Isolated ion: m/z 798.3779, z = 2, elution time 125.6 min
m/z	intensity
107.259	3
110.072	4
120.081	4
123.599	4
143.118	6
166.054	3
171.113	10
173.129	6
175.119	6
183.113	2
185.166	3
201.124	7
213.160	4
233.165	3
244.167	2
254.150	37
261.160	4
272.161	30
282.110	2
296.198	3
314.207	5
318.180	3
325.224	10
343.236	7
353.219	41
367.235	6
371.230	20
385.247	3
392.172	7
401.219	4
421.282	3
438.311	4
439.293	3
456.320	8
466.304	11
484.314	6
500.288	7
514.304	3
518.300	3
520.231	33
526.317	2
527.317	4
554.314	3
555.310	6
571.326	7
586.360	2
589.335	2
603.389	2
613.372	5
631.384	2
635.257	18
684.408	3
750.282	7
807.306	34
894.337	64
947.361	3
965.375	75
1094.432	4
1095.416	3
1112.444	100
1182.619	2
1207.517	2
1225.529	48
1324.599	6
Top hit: GLTVLFASGDDGAGC[Carbamidomethyl]R
Certainty: 99%
Mods: carbamidomethylation on C15
Molecular formula: C66H106N20O24S
Calculated monoisotopic mass: 1594.7410 Da
Mass error: +0.2 ppm
Matched intensity: 87%
Bonds covered: 12 of 15
Observed mass: 1594.741 Da
Residues the ladder does not order: G1-L2, G12-A13, G14-C15
Assignments: 120.081 F immonium, 143.118 a2+, 171.113 b2+, 173.129 int TV-CO, 175.119 y1+, 183.113 int TV-H2O, 185.166 int VL-CO, 201.124 int TV, 213.160 int VL, 233.165 int LF-CO, 244.167 a3+, 254.150 b3-H2O+, 261.160 int LF, 272.161 b3+, 296.198 int LTV-H2O, 314.207 int LTV, 343.236 a4+, 353.219 b4-H2O+, 371.230 b4+, 392.172 y3+, 456.320 a5+, 466.304 b5-H2O+, 484.314 b5+, 520.231 y5+, 603.389 a6+, 613.372 b6-H2O+, 631.384 b6+, 635.257 y6+, 684.408 b7-H2O+, 750.282 y7+, 807.306 y8+, 894.337 y9+, 947.361 y10-H2O+, 965.375 y10+, 1094.432 y11-H2O+, 1095.416 y11-NH3+, 1112.444 y11+, 1207.517 y12-H2O+, 1225.529 y12+, 1324.599 y13+

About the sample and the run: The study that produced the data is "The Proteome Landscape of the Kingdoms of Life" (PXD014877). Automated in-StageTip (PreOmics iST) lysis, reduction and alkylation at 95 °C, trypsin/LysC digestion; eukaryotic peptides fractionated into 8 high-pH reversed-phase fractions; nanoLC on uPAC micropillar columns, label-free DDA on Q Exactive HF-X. Sample conditions: organism: Gallus gallus; fraction: high-pH fraction 7. Digestion enzyme: trypsin. How were the ions fragmented? By HCD.